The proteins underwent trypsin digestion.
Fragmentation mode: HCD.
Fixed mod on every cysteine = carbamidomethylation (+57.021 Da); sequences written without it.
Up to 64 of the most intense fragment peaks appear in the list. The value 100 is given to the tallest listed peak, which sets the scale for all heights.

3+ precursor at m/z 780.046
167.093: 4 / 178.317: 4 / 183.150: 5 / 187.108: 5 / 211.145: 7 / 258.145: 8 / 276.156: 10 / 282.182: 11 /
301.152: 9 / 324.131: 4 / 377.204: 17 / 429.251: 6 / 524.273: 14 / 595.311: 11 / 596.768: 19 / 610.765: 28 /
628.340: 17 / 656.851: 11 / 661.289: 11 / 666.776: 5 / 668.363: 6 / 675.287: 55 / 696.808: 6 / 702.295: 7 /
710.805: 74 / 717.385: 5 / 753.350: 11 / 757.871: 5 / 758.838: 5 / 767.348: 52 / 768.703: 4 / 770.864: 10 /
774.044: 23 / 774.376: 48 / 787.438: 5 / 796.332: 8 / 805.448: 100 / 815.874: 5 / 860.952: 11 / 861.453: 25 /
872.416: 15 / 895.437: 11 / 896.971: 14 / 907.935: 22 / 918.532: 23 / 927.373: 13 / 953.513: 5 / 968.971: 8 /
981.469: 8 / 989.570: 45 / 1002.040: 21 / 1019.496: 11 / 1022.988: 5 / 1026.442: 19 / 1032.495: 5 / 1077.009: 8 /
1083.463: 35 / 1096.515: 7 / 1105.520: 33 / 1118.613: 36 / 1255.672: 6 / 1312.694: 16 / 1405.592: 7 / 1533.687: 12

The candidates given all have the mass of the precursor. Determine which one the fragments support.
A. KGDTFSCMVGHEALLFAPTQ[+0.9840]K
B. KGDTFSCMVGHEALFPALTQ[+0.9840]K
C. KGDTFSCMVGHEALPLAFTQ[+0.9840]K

C fits best. Compare the matched b and y ions: 27 for A, 27 for B and 32 for C.

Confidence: 99%
Identified fragments: 805.45 (y7); 710.81 (b13²⁺); 675.29 (b12²⁺); 767.35 (b14²⁺); 774.38 (parent-NH3³⁺); 989.57 (y9); 1118.61 (y10); 1083.46 (b10); 1105.52 (y20²⁺); 610.77 (b11²⁺); 918.53 (y8); 774.04 (parent-H2O³⁺); 907.94 (b17²⁺); 1026.44 (b9); 377.20 (y3); 628.34 (y11²⁺); 1312.69 (y12); 872.42 (b16²⁺); 524.27 (y4); 927.37 (b8); 1533.69 (b14); 895.44 (y16²⁺); 595.31 (y5); 656.85 (y12²⁺); 1019.50 (y18²⁺); 282.18 (internal ALP); 276.16 (y2); 301.15 (b3); 981.47 (b18²⁺); 968.97 (y17²⁺); 1077.01 (y19²⁺); 796.33 (b7); 258.15 (y2-H2O); 1096.52 (b20²⁺); 702.30 (b13-NH3²⁺); 211.15 (internal LP); 1255.67 (y11); 429.25 (internal PLAF); 758.84 (b14-NH3²⁺); 787.44 (y7-H2O); 183.15 (internal LP-CO); 815.87 (b15²⁺); 1022.99 (b19-H2O²⁺); 666.78 (b12-NH3²⁺); 324.13 (internal GHE)